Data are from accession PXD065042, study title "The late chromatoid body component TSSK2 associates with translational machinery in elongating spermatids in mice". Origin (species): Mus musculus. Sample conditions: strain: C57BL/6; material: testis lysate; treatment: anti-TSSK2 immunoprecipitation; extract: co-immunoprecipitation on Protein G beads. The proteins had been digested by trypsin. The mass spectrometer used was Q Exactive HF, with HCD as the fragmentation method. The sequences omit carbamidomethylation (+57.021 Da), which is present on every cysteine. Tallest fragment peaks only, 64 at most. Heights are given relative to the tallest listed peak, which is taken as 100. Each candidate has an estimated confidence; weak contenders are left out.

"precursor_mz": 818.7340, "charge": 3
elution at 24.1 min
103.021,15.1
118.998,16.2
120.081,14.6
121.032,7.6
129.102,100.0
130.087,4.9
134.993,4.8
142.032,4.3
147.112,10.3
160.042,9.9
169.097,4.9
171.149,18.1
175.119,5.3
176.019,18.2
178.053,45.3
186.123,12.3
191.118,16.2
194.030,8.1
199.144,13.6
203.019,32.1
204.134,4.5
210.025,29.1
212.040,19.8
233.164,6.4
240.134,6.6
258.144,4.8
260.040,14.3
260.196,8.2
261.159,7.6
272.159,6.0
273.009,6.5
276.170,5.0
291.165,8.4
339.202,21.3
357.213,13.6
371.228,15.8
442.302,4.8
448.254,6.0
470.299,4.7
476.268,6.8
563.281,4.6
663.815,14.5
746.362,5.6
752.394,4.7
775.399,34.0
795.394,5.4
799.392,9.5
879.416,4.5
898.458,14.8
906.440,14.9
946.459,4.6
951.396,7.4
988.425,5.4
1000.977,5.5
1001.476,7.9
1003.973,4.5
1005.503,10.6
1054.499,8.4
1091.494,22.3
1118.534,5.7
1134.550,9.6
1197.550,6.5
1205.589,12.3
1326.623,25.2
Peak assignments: y1 147.112, y2 260.196, y4 476.268, y7 775.399, y8 906.440, y9 1005.503, y10 1134.550, y11 1205.589, y14++ 752.394, y18++ 946.459, y19++ 1003.973, y20++ 1054.499, y21++ 1118.534, b4 448.254, b5 563.281, b9 951.396, y1-H2O 129.102, y1-NH3 130.087, y3-H2O 371.228, a2 191.118, immonium F 120.081
Likeliest peptide: AFKTDSEGDIGKAEVMPAMSELK
Assignment confidence: high
Modified residues: none; Calculated mass: 2453.1818 Da; Precursor mass error: -0.7 ppm; Share of listed intensity explained: 38%; Cleavages seen: 13 of 22; Neutral mass: 2453.180 Da; Order not shown by the fragments: A1-F2, S6-D9, I10-K12, P17-M19, S20-E21